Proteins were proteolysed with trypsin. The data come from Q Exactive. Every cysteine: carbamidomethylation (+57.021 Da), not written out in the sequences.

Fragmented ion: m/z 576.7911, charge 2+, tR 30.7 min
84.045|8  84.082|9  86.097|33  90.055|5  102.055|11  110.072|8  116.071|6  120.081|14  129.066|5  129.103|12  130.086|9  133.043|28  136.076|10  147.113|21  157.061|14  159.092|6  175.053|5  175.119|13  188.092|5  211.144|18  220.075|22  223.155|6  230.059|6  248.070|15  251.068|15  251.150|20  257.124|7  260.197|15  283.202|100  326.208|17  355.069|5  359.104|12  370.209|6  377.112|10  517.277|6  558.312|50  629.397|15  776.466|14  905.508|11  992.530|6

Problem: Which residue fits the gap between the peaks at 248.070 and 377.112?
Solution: Difference 129.042, in line with glutamate (E) (residue mass 129.043).

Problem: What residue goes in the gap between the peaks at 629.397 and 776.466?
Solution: A difference of 147.069 is observed; it matches phenylalanine (F), residue mass 147.068.

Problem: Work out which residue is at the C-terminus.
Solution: Lysine, written K.

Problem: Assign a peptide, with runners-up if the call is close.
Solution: CSEFGQAIIK (prob. 0.99)

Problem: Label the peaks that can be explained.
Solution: y1 = 147.11, y2 = 260.20, y6 = 629.40, y7 = 776.47, y8 = 905.51, b2 = 248.07, b3 = 377.11, y1-H2O = 129.10, y1-NH3 = 130.09, b2-H2O = 230.06, b3-H2O = 359.10, a1 = 133.04, a2 = 220.08, GQA internal = 257.12, GQAI internal = 370.21, immonium E-H2O = 84.05, immonium K-NH3 = 84.08, immonium L/I = 86.10, immonium E = 102.06, immonium F = 120.08

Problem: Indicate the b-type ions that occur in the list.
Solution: b2 and b3.

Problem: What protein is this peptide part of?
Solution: Isocitrate dehydrogenase [NADP] (icd, Q1D6J3), residues 421 to 430.

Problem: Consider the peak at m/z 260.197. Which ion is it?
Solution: It is y2 at m/z 260.197: the last 2 residues (IK), charge 1+.

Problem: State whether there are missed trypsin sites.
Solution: Count: 0.